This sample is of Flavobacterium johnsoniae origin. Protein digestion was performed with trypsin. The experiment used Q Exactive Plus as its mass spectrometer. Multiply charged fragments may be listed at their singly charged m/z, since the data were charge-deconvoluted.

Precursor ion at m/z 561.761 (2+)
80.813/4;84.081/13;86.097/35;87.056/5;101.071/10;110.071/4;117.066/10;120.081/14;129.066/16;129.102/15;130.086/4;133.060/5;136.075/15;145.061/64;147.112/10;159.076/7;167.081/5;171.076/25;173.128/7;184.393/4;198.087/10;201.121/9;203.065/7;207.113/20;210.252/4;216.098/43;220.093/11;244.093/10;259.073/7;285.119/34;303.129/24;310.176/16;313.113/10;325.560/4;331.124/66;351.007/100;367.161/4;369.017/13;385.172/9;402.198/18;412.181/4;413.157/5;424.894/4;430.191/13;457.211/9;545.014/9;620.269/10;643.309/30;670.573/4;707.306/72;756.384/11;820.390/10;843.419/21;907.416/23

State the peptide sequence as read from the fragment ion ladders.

The precursor ion (m/z 561.761, charge 2+) has a neutral mass of 1121.507 Da.

y ions: C-terminus first, starting mass water plus a proton (19.018):
y1 147.112: +128.094 = K
y2 310.176: +163.064 = Y
y3 457.211: +147.035 = M(+15.99)
y4 620.269: +163.058 = Y
y5 707.306: +87.037 = S
y6 820.390: +113.084 = L/I
y7 907.416: +87.026 = S
Step from the last y ion to MH+: 215.10 = tentatively N + T, or Q + S, order unknown

Take a proton (1.007) as the start and read the b series from the N-terminus:
b2 145.061: +144.054 = tentatively G + S, order unknown
b3 216.098: +71.037 = A
b4 303.129: +87.031 = S

The steps fix {144.054}ASLSYM[+15.9949]YK, where a mass stands for residues that they leave open. L is written for L/I.

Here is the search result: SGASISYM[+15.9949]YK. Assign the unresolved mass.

144.054 = SG (calculated 144.053)
Whole peptide: calculated 1121.506 Da, measured 1121.507.

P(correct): 0.99
Ions assigned: 84.081 (immonium K-NH3) | 86.097 (immonium L/I) | 101.071 (internal GA-CO) | 117.066 (a(2)) | 129.066 (internal GA) | 129.102 (y(1)-H2O) | 130.086 (y(1)-NH3) | 136.075 (immonium Y) | 145.061 (b(2)) | 147.112 (y(1)) | 159.076 (internal AS) | 173.128 (internal SI-CO) | 198.087 (b(3)-H2O) | 201.121 (internal SI) | 216.098 (b(3)) | 285.119 (b(4)-H2O) | 303.129 (b(4)) | 310.176 (y(2)) | 457.211 (y(3)) | 620.269 (y(4)) | 643.309 (y(5)-CH4SO) | 707.306 (y(5)) | 820.390 (y(6)) | 843.419 (y(7)-CH4SO) | 907.416 (y(7))